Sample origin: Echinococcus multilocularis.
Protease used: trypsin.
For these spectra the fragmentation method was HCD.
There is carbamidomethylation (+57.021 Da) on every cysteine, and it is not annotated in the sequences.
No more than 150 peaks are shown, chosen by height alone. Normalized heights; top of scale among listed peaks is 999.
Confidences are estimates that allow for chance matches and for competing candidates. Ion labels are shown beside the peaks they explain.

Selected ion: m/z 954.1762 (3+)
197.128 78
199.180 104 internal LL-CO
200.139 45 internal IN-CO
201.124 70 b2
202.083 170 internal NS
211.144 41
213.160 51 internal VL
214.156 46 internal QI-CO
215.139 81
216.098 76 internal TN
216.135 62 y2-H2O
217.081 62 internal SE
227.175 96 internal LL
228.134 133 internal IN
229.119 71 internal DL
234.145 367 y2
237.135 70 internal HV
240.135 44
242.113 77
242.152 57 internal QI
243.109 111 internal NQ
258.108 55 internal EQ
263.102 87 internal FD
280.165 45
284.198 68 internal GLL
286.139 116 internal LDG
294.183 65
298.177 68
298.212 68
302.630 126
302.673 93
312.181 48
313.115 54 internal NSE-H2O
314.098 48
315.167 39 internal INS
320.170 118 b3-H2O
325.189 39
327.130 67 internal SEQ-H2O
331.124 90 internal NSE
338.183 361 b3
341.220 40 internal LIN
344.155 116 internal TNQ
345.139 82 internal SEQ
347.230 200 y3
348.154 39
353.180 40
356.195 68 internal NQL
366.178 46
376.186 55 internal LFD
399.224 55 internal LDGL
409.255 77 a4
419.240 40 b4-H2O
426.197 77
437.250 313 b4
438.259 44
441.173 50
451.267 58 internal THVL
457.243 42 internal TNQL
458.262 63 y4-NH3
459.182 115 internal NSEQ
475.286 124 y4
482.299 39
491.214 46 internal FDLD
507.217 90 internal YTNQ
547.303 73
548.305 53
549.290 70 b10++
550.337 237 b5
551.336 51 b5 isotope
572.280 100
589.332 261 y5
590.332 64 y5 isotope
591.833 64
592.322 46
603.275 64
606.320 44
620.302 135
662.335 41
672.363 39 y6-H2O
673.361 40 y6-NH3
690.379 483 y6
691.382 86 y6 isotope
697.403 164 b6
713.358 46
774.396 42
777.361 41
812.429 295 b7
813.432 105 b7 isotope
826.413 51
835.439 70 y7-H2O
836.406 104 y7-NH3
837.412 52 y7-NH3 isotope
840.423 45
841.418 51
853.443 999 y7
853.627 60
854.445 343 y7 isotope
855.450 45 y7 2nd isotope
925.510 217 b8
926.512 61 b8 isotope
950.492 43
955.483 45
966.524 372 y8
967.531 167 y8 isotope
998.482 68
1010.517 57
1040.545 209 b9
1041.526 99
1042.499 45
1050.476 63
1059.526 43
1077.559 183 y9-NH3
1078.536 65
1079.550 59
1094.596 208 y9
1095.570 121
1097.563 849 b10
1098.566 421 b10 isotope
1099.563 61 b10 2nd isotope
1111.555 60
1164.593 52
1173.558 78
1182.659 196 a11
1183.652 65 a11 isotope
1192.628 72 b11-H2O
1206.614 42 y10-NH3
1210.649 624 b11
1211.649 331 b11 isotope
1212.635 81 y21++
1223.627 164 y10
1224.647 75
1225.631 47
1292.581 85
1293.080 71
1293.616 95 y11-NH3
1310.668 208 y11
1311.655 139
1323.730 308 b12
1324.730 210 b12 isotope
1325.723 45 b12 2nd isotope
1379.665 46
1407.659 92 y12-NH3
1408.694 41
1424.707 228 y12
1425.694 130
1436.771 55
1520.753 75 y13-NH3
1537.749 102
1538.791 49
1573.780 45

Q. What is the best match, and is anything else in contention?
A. VTHVLFDLDGLLINSEQIYTNQLSK, probability 99%